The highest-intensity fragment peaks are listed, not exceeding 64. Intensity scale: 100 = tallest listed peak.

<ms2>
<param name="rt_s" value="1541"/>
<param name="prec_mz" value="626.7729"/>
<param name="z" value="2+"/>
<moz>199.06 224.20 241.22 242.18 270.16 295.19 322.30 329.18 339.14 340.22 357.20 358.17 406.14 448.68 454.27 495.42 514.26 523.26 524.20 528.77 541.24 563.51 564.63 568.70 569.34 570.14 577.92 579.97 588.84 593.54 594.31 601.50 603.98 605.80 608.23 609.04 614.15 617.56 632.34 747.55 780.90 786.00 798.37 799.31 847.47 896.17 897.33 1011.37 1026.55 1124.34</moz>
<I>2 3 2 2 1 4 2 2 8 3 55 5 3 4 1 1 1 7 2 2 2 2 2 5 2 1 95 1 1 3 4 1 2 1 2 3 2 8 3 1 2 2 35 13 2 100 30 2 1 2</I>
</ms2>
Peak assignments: 224.20: b2-H2O, 329.18: a3, 339.14: b3-H2O, 357.20: b3, 358.17: b3 isotope, 406.14: y3, 448.68: y7^2+, 523.26: b5-H3PO4, 524.20: b5-H3PO4 isotope, 577.92: prec-H3PO4^2+, 614.15: y5-H2O, 617.56: prec-H2O^2+, 632.34: y5, 798.37: y7-H3PO4, 799.31: y6, 896.17: y7, 897.33: y7 isotope, 1011.37: y8, 1026.55: y9-H3PO4
Candidate: KLDPS[Phospho]PEAC[Carbamidomethyl]R
Estimated probability: 0.99
Alternative assignments: none found
Elemental formula: C48H82N15O20PS | Share of listed intensity explained: 86% | Cleavages seen: 5 of 9 | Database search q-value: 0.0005 | From protein: Protein phosphatase Slingshot homolog 2 (Ssh2, Q5SW75) | Organism: Mus musculus | Precursor neutral mass: 1251.531 Da

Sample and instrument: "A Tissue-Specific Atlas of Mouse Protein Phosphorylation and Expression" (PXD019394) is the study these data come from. Sample source (organism): Mus musculus. Sample details: run type: fraction series; material: testis; extract: phosphopeptides, SCX-IMAC enrichment; fraction: 10. The protein sample was treated with trypsin for digestion. The spectra come from LTQ Orbitrap, and fragmentation was by CID. Fragment m/z values are accurate only to about 0.5.